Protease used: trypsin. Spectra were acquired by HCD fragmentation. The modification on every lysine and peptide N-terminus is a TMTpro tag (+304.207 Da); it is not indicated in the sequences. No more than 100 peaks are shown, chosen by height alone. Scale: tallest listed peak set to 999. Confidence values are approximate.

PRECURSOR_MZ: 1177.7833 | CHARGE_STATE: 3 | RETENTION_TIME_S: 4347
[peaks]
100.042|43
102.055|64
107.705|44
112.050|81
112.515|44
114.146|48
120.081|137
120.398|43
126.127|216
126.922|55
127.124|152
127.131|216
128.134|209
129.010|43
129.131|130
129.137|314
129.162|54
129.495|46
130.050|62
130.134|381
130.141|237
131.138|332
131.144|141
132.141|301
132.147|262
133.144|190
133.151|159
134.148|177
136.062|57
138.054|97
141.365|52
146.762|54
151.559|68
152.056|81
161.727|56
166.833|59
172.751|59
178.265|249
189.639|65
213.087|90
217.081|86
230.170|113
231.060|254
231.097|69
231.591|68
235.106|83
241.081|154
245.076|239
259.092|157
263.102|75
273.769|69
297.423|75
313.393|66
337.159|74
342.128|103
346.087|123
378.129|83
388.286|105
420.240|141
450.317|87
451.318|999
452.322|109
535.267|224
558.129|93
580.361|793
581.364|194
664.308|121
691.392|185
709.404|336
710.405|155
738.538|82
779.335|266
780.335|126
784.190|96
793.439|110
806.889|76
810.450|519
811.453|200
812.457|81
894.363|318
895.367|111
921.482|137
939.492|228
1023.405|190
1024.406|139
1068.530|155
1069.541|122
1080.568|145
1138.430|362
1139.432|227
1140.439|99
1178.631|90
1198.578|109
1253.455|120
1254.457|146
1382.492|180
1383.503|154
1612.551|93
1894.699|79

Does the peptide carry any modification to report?
The answer is no.

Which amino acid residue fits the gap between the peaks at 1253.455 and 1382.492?
Taking the difference yields 129.037, in agreement with glutamate (E), residue mass 129.043.

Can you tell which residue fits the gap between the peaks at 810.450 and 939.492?
The match is glutamate (E): gap 129.042, residue mass 129.043.

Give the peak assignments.
102.055 → imm. E
120.081 → imm. F
126.127 → tag reporter
127.124 → tag reporter
127.131 → tag reporter
128.134 → tag reporter
129.131 → tag reporter
129.137 → tag reporter
130.134 → tag reporter
130.141 → tag reporter
131.138 → tag reporter
131.144 → tag reporter
132.141 → tag reporter
132.147 → tag reporter
133.144 → tag reporter
133.151 → tag reporter
134.148 → tag reporter
213.087 → int(ET-H2O)
217.081 → int(DE-CO)
231.060 → int(DD)
231.097 → int(ET)
235.106 → int(DF-CO)
241.081 → int(EE-H2O)
245.076 → int(DE)
259.092 → int(EE)
263.102 → int(DF)
346.087 → int(DDD)
378.129 → int(DDF)
420.240 → b1
451.318 → y1
452.322 → y1 isotope
535.267 → b2
580.361 → y2
581.364 → y2 isotope
664.308 → b3
691.392 → y3-H2O
709.404 → y3
710.405 → y3 isotope
779.335 → b4
780.335 → b4 isotope
810.450 → y4
811.453 → y4 isotope
812.457 → y4 2nd isotope
894.363 → b5
895.367 → b5 isotope
921.482 → y5-H2O
939.492 → y5
1023.405 → b6
1024.406 → b6 isotope
1068.530 → y6
1069.541 → y6 isotope
1138.430 → b7
1139.432 → b7 isotope
1140.439 → b7 2nd isotope
1253.455 → b8
1254.457 → b8 isotope
1382.492 → b9
1383.503 → b9 isotope
1612.551 → b11

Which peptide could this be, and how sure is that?
1. DDEDDEDDEDDDDDDFDEEETEEK, probability 99%

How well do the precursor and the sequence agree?
Calculation gives m/z 1177.7829, hence an error of +0.3 ppm.

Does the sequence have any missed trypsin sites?
There are none.

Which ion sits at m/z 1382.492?
The peak at m/z 1382.492 is the ion b9, which here means the first 9 residues (DDEDDEDDE), charge 1+.

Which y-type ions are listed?
y1, y2, y3, y4, y5 and y6.